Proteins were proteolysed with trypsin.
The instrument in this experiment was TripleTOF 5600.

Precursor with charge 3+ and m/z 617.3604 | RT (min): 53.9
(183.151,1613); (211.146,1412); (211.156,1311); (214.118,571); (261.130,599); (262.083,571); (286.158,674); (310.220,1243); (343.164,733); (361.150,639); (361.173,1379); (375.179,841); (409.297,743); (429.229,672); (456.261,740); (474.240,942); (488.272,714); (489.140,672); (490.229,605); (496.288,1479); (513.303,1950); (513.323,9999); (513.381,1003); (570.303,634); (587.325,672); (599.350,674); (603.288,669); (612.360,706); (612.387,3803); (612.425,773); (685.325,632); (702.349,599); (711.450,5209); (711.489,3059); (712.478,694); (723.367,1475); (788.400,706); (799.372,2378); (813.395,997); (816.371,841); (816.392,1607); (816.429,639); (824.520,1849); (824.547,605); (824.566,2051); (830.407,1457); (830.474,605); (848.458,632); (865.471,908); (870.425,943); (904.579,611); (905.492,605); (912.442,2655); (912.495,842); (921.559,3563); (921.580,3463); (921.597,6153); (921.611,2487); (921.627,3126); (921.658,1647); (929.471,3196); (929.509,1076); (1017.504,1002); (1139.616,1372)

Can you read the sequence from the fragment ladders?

Precursor m/z = 617.3604, charge = 3+, neutral mass = 1849.059 Da.

Stepping through the y ions from the C-terminus, beginning from water plus a proton (19.018):
y? 513.323: +494.305 = a gap of unknown composition
y? 612.387: +99.064 = V
y? 711.450: +99.063 = V
y? 824.547: +113.097 = L/I
Taking the last y ion from MH+ leaves 1025.52 = a gap of unknown composition

For the b series, read from the N-terminus and start from a proton (1.007):
b2 214.118: +213.111 = possibly G + R, or N + V
b3 361.150: +147.032 = M(+15.99)
b4 474.240: +113.090 = L/I
b5 587.325: +113.085 = L/I
b6 702.349: +115.024 = D
b7 816.392: +114.043 = N
b8 929.471: +113.079 = L/I
b10 1139.616: +210.145 = possibly L/I + P

b 929.471 plus y 824.547 differs from the neutral mass plus two protons by 97.06 = P

Together the steps give <213.111>M[Oxidation]LLDNLPLVV<494.305>, with each open stretch written as its mass. L stands for leucine or isoleucine, which have the same mass.

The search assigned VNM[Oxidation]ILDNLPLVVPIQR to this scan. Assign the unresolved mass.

213.111 = VN (calculated 213.111)
494.305 = PIQR (calculated 494.297)
Total: 1849.050 Da calculated, 1849.059 Da from the precursor.

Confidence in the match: almost certain
Explained peaks:
LP-CO internal: 183.151
LP internal: 211.146
b2: 214.118
M[Oxidation]I internal: 261.130
NM[Oxidation] internal: 262.083
y2-NH3: 286.158
LDN internal: 343.164
b3: 361.150
b4: 474.240
y4-NH3: 496.288
y4: 513.323
b5-NH3: 570.303
b5: 587.325
y5: 612.387
b6-NH3: 685.325
b6: 702.349
y6: 711.450
a7: 788.400
b7-NH3: 799.372
b7: 816.392
y7: 824.547
b8-CH4SO: 865.471
y8-NH3: 904.579
b8-NH3: 912.442
y8: 921.580
b8: 929.471
b10: 1139.616